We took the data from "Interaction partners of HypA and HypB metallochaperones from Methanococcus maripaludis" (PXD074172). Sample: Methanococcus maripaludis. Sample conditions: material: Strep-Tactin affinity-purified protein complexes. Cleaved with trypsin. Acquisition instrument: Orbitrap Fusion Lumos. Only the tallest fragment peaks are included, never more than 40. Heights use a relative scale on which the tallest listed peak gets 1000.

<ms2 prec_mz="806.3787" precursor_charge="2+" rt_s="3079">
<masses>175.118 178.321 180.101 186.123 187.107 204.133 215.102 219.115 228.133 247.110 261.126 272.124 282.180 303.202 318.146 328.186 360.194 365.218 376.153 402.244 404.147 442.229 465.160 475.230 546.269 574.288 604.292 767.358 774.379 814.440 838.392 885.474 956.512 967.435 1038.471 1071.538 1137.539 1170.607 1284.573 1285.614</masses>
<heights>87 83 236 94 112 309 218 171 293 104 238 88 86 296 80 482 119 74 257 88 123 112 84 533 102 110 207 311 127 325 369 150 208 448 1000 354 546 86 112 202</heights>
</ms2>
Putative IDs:
1) VDLM(ox)VAEAYQ(deam)GDVGK 0.95
PTMs: oxidation on M4 and deamidation on Q10; Chemical formula: C69H110N16O26S; Monoisotopic mass: 1610.7498 Da; Precursor error: -4.3 ppm; Share of listed intensity explained: 65%; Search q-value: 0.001; Order not shown by the fragments: V1-D2, Q10-D12, G14-K15
Fragment matches: 204.133 [y2 +GK], 303.202 [y3 +V], 604.292 [y6 +Q(deam)GD], 767.358 [y7 +Y], 838.392 [y8 +A], 967.435 [y9 +E], 1038.471 [y10 +A], 1137.539 [y11 +V], 1284.573 [y12 +M(ox)], 215.102 [b2 +VD], 328.186 [b3 +L], 574.288 [b5 +M(ox)V], 186.123 [y2-H2O], 187.107 [a2], 774.379 [p-CH4SO²⁺], 219.115 [internal-M(ox)V-CO], 247.110 [internal-M(ox)V], 261.126 [internal-LM(ox)], 272.124 [internal-AEA], 318.146 [internal-M(ox)VA], 360.194 [internal-LM(ox)V], 376.153 [internal-DLM(ox)], 465.160 [internal-YQ(deam)GD]